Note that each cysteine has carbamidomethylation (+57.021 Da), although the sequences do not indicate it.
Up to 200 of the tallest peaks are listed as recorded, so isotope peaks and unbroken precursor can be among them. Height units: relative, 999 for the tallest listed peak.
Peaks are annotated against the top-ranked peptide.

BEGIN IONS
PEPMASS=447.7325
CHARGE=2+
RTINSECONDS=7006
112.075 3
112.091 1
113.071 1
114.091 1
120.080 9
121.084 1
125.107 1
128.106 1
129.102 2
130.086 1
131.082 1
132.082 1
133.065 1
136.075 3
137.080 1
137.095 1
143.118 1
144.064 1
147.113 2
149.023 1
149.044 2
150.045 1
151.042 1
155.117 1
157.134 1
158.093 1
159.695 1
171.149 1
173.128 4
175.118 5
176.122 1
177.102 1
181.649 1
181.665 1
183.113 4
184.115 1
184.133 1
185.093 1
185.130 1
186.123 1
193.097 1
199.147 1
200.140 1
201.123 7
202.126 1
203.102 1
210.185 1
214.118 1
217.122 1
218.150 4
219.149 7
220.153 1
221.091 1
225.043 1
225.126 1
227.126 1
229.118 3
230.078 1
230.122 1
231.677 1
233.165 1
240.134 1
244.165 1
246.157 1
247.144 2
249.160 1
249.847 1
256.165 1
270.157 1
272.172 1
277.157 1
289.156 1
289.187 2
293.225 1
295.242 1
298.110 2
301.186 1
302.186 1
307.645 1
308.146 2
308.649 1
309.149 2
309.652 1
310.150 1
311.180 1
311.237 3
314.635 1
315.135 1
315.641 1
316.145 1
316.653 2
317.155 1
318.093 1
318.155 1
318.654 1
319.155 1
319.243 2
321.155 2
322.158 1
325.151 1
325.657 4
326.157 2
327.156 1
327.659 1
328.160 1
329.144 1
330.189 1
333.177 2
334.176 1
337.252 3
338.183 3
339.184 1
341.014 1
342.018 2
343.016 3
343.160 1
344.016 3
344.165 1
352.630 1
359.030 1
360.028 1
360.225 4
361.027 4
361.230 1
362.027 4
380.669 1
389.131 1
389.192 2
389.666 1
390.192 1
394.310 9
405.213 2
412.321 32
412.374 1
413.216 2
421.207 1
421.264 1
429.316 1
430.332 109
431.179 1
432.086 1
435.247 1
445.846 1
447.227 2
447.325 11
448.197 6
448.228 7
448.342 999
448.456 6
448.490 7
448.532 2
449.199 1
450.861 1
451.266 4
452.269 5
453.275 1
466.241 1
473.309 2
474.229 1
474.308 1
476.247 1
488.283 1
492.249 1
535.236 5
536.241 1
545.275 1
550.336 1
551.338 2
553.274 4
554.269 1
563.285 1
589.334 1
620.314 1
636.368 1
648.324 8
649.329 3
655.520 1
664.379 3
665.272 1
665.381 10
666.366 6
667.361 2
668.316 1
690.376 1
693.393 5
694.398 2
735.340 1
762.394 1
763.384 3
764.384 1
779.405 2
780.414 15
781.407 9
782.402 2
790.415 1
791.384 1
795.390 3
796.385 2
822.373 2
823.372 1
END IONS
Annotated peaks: 147.113: y1, 218.150: y2, 333.177: y3, 535.236: y5, 648.324: y6, 795.390: y7, 247.144: b2, 360.225: b3, 129.102: y1-H2O, 130.086: y1-NH3, 200.140: y2-H2O, 201.123: y2-NH3, 431.179: y4-NH3, 389.192: y7-H2O 2+, 219.149: a2, 120.080: F immonium, 121.084: F immonium 13C, 202.126: y2-NH3 13C, 220.153: a2 13C, 361.230: b3 13C, 536.241: y5 13C, 649.329: y6 13C
Peptide call: VFLSDDAK [0.90]
Mods: none | Formula: C40H63N9O14 | Calculated monoisotopic mass: 893.4494 Da | Precursor mass error: +1.1 ppm | Bonds covered: 6 of 7 | Source protein: Enoyl-CoA hydratase EchA19 (echA19, O53561) | Protein positions: 242-249 | Taxon: Mycobacterium tuberculosis
Likely interfering peptide: LDNVIYR (2+, m/z 446.75): 175.118: y1, 229.118: b2, 338.183: y2, 343.160: b3, 451.266: y3, 550.336: y4, 664.379: y5, 779.405: y6

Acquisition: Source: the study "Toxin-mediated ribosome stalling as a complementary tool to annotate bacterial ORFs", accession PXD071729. The sample originates from Mycobacterium tuberculosis H37Rv. The sample was digested using trypsin. Tandem mass spectra were obtained on Orbitrap Eclipse.